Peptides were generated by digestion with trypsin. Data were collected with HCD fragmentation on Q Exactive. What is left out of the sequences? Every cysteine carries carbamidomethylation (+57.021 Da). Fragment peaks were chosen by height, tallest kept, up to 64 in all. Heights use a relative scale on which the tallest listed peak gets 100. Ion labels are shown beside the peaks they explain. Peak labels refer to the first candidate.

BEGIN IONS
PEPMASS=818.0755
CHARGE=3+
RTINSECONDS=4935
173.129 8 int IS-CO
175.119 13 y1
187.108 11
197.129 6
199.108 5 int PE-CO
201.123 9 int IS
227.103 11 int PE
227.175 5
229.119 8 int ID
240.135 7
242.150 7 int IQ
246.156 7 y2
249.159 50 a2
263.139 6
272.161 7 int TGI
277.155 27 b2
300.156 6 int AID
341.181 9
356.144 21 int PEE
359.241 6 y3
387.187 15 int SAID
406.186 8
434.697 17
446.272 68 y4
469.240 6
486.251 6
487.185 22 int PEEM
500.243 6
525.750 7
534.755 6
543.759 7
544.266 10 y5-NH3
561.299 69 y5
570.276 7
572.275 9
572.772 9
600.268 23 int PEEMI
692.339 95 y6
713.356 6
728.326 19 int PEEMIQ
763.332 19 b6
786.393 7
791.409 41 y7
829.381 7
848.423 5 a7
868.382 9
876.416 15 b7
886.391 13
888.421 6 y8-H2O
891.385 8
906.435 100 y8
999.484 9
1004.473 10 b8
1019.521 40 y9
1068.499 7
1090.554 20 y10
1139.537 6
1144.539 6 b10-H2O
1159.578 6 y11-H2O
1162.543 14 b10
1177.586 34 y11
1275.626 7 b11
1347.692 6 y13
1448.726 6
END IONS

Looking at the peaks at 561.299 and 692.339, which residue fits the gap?
Subtraction gives 131.040, which matches the residue mass of methionine (M) (131.040).

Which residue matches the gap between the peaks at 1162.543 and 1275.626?
The interval measures 113.083 and matches leucine or isoleucine (L/I), residue mass 113.084.

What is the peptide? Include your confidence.
IYPEEMIQTGISAIDVMN(deam)SIAR
Match probability: 0.99

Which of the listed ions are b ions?
b2, b6, b7, b8, b10 and b11.

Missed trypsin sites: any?
There are none.